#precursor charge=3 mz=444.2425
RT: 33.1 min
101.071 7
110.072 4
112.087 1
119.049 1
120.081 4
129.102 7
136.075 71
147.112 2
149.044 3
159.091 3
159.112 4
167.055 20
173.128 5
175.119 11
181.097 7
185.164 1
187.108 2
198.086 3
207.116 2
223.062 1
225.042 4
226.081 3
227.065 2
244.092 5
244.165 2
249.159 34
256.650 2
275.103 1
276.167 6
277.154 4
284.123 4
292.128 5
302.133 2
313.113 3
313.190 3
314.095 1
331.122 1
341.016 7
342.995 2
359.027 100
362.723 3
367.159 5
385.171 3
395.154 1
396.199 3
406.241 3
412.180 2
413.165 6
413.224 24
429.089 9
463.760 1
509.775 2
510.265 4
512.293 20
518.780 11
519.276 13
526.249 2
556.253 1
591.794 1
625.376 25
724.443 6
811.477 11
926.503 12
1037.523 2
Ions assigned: y1 +R = 175.119, y2 +T = 276.167, y3 +H = 413.224, y3++ = 207.116, y4 +V = 512.293, y4++ = 256.650, y5 +L = 625.376, y5++ = 313.190, y6 +V = 724.443, y6++ = 362.723, y7 +S = 811.477, y7++ = 406.241, y8 +D = 926.503, y8++ = 463.760, b2 +LY = 277.154, y3-NH3 = 396.199, y9-H2O++ = 518.780, b9-H2O++ = 519.276, a2 = 249.159, int SV-CO = 159.112, int SV = 187.108, int QD = 244.092, int DSV-H2O = 284.123, int YQ = 292.128, int DSV = 302.133, int QDS-H2O = 313.113, int QDS = 331.122, imm. Q = 101.071, imm. H = 110.072, imm. R-NH3 = 112.087, imm. Y = 136.075
Interpretation: LYQDSVLVHTR [confident, 99%]
Explained intensity: 58%; Protein match: Cilia- and flagella-associated protein 74 (CFAP74, Q9C0B2); Position in protein: 819-829; Measured neutral mass: 1329.706 Da

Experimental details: Origin (species): Homo sapiens. Recorded for this sample: material: ejaculated spermatozoa. The proteins underwent trypsin digestion. Fragmented using HCD.